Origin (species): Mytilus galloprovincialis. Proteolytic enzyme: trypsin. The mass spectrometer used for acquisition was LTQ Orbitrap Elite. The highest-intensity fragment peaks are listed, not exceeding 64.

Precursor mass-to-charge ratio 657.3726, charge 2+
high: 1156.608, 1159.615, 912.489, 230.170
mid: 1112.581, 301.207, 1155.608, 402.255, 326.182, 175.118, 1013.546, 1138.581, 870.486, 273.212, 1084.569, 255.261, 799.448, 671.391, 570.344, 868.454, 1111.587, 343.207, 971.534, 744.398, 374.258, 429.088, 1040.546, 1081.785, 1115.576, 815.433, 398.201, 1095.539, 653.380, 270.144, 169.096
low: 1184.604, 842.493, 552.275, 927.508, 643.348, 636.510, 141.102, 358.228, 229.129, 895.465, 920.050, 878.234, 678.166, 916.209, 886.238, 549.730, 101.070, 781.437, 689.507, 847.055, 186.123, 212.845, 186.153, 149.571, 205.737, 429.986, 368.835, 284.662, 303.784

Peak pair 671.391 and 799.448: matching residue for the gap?
A difference of 128.057 is observed; it matches glutamine (Q), residue mass 128.059.

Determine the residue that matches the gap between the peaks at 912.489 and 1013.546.
Here the gap is 101.057, a match for threonine (T) with its residue mass of 101.048.

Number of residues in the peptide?
11 residues long.

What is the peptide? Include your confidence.
1. (tmt)-ATPATQATPAR | confident

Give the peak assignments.
Imm-Q (101.070), y1+ (175.118), y2-NH3+ (229.129), intact tag (230.170), int TPA (270.144), a1+ (273.212), b1+ (301.207), y3-NH3+ (326.182), y3+ (343.207), a2+ (374.258), int PATQ (398.201), b2+ (402.255), b4+ (570.344), y6+ (643.348), b5-H2O+ (653.380), b5+ (671.391), y7+ (744.398), b6-H2O+ (781.437), b6+ (799.448), y8+ (815.433), a7+ (842.493), b7+ (870.486), y9-NH3+ (895.465), y9+ (912.489), b8+ (971.534), y10+ (1013.546)

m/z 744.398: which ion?
m/z 744.398 = y7+; the last 7 residues (TQATPAR), charge 1+.

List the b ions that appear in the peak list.
b1, b2, b4, b5, b6, b7 and b8.

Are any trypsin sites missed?
Missed sites: 0.

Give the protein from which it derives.
Coronin-1B/1C/6 (MGAL_10B050757, A0A8B6EMU2), residues 212 to 222.